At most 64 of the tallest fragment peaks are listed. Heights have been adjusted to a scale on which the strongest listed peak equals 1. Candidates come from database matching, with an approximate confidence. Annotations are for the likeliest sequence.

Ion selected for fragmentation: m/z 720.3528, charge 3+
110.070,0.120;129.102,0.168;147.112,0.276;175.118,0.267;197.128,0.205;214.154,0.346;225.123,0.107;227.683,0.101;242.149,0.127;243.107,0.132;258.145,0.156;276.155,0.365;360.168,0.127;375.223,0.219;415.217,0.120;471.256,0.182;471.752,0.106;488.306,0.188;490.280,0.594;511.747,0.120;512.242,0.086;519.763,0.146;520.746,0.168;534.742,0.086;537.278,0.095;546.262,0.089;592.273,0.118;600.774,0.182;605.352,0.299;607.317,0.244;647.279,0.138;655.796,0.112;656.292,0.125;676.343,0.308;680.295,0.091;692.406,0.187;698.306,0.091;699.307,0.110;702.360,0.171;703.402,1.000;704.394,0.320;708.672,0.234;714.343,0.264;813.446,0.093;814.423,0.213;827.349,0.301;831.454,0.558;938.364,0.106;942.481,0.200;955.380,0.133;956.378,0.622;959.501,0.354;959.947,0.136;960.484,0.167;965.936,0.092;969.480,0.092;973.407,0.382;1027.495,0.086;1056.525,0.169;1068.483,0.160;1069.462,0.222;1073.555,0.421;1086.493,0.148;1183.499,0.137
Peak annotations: y(1) 147.112, y(2) 276.155, y(3) 375.223, y(4) 488.306, y(6) 703.402, y(7) 831.454, y(9) 1073.555, y(9)++ 537.278, b(2) 242.149, b(8) 973.407, b(9) 1086.493, b(10)++ 600.774, y(1)-H2O 129.102, y(2)-H2O 258.145, y(7)-H2O 813.446, y(7)-NH3 814.423, y(8)-NH3 942.481, y(8)-H2O++ 471.256, y(8)-NH3++ 471.752, y(9)-NH3 1056.525, b(2)-NH3 225.123, b(8)-NH3 956.378, b(9)-H2O 1068.483, b(9)-NH3 1069.462, b(9)-H2O++ 534.742, b(10)-NH3 1183.499, b(11)-H2O++ 655.796, b(11)-NH3++ 656.292, a(2) 214.154, parent-H2O+++ 714.343, internal NQ 243.107
Proposed sequence: QLDDKDEEINQQSQLVEK
Assignment confidence: secure
Modified residues: none | Bonds covered: 10 of 17 | Protein: Kinesin-1 heavy chain (KIF5B, P33176) | Residues: 431-448 | Protein's organism: Homo sapiens

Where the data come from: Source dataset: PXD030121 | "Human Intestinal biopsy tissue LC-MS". Material from Homo sapiens was analysed. Proteomic analysis of colon biopsy tissue from ulcerative colitis patients, comparing responders and non-responders to infliximab, and severe versus mild disease without infliximab history. The aim is to identify candidate drug targets and predictors of non-response to infliximab. Proteins were digested with trypsin. The instrument in this experiment was Orbitrap Exploris 480; ions were fragmented by HCD.